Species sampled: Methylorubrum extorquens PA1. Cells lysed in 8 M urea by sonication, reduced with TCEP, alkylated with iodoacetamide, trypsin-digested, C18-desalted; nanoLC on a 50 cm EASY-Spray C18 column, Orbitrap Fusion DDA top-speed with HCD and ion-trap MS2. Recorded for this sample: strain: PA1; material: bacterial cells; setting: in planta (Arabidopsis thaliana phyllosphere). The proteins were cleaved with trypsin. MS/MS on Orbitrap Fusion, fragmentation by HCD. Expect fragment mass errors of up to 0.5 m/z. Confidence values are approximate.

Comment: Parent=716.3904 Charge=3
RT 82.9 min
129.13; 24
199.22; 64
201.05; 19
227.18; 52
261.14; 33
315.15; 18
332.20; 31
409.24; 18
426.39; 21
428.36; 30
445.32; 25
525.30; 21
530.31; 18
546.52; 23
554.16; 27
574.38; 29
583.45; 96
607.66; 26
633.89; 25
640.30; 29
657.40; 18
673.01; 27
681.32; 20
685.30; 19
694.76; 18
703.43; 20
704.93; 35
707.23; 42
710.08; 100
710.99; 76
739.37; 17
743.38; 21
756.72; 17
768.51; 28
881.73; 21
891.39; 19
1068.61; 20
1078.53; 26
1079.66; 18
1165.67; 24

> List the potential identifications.
ILVQAQDITPTNNFFLANK
Assignment confidence: high
Other contenders: none

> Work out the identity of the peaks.
129.13 is y1-18, 199.22 is a2, 227.18 is b2, 261.14 is y2, 315.15 is y3-17, 332.20 is y3, 445.32 is y4, 525.30 is b5, 574.38 is y5-18 or y10-18^2, 583.45 is y10^2, 633.89 is y11^2, 704.93 is b13^2, 710.08 is precursor-18^3, 739.37 is y6, 768.51 is b7, 1068.61 is y9, 1165.67 is y10

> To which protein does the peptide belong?
Putative aliphatic sulfonates-binding protein (ssuA, A0A2N9ANN0), residues 204 to 222.

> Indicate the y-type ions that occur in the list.
y2, y3, y4, y6, y9, y10 and y11.